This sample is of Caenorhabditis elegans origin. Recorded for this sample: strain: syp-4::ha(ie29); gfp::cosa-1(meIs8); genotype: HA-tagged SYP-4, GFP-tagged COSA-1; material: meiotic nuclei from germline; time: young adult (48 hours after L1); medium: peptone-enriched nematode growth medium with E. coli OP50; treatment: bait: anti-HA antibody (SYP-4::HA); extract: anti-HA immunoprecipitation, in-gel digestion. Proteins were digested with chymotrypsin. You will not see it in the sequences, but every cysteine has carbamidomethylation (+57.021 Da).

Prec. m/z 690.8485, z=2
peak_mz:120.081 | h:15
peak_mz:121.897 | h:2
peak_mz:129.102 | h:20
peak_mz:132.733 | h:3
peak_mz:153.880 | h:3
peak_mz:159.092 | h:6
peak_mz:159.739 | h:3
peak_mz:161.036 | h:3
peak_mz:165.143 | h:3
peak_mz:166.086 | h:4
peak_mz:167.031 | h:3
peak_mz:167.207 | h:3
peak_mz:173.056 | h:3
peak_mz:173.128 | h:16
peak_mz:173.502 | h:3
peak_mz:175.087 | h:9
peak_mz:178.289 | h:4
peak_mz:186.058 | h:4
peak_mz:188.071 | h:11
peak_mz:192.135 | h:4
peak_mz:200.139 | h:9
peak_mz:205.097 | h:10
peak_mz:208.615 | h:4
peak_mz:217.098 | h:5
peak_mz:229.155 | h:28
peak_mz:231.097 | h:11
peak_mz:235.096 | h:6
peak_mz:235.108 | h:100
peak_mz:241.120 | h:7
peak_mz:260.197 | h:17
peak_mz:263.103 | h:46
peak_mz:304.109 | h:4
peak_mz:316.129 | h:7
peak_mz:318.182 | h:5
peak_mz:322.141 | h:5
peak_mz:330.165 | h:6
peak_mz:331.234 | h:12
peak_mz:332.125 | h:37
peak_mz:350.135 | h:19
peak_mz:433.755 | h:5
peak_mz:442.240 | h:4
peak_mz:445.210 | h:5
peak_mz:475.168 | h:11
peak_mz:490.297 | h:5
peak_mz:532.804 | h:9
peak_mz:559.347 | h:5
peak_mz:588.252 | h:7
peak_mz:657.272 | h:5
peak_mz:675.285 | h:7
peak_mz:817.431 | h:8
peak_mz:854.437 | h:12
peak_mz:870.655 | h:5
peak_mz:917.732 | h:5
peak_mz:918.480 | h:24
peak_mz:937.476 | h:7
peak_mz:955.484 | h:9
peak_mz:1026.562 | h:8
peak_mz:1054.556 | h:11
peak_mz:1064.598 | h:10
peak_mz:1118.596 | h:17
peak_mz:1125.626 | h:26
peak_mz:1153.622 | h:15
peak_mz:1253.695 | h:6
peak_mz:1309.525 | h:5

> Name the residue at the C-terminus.
Leucine or isoleucine, i.e. L/I.

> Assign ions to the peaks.
260.197: y2 +KL
331.234: y3 +A
559.347: y5 +DI
817.431: y7 +EE
918.480: y8 +T
1118.596: y10 +SL
263.103: b2 +DF
350.135: b3 +S
332.125: b3-H2O
445.210: b4-H2O
235.108: a2
322.141: a3
200.139: int AK
231.097: int TE
475.168: int TEED
120.081: Imm-F

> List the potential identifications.
DFSLTEEDIAKL
Match confidence: 99%

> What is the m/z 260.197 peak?
It is y2 at m/z 260.197: the last 2 residues (KL), charge 1+.

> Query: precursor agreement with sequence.
m/z calculated: 690.8483. Resulting error: +0.3 ppm.

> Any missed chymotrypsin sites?
Missed cleavage count: 2; located after F2 and L4.

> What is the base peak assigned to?
Ion a2 is the peak at m/z 235.108: the first 2 residues (DF), charge 1+, minus CO.